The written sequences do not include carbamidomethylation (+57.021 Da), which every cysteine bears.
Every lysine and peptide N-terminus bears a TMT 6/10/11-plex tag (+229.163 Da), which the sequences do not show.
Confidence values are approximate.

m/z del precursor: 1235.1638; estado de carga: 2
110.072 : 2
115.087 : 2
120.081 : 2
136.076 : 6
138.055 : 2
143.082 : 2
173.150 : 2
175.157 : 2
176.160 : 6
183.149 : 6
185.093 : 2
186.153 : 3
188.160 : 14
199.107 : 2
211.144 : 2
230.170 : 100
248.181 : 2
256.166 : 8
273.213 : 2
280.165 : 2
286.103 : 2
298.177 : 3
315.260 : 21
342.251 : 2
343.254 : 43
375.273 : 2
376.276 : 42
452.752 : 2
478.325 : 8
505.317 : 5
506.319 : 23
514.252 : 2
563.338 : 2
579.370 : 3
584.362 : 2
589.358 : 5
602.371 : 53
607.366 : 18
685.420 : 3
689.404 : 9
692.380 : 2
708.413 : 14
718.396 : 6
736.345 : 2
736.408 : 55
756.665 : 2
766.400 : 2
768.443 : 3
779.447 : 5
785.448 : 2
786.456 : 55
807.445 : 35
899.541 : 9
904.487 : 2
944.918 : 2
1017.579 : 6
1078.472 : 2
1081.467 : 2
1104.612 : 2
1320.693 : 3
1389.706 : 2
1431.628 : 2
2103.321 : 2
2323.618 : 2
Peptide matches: {"LYTEAPLSSESYLPSPEK": 0.99}
Modifications: only the fixed ones; Elemental formula: C107[13C]8H179N21[15N]2O36; Precursor error: +1.6 ppm; Intensity explained: 87%; Protein: Inactive phospholipase C-like protein 1 (Plcl1, Q3USB7); Position in protein: 516-533; Protein's organism: Mus musculus; Observed mass: 2468.313 Da; Order not shown by the fragments: P6-L7, S9-E10, S11-Y12
Fragment matches:
136.076,immonium Y
183.149,PL-CO internal
185.093,PS internal
211.144,PL internal
230.170,intact tag
280.165,PLS-H2O internal
298.177,PLS internal
315.260,a1+
343.254,b1+
376.276,y1+
478.325,a2+
505.317,y2+
506.319,b2+
514.252,PLSSE internal
579.370,a3+
584.362,y3-H2O+
589.358,b3-H2O+
602.371,y3+
607.366,b3+
689.404,y4+
708.413,a4+
718.396,b4-H2O+
736.408,b4+
768.443,y5-H2O+
779.447,a5+
786.456,y5+
807.445,b5+
899.541,y6+
1017.579,b7+
1104.612,b8+
1320.693,b10+
1389.706,b11-H2O+

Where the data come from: The analysed material came from Mus musculus. Recorded for this sample: strain: C57BL/6 background; material: tibialis anterior muscle; health: mixed: healthy and Duchenne muscular dystrophy models; time: 80 weeks of age; multiplexed genotypes: wild type, mdx, mdx52 (3 mice each); fraction: IEF fraction 35. Digestion: trypsin. Fragmentation was carried out by HCD, with Q Exactive as the instrument.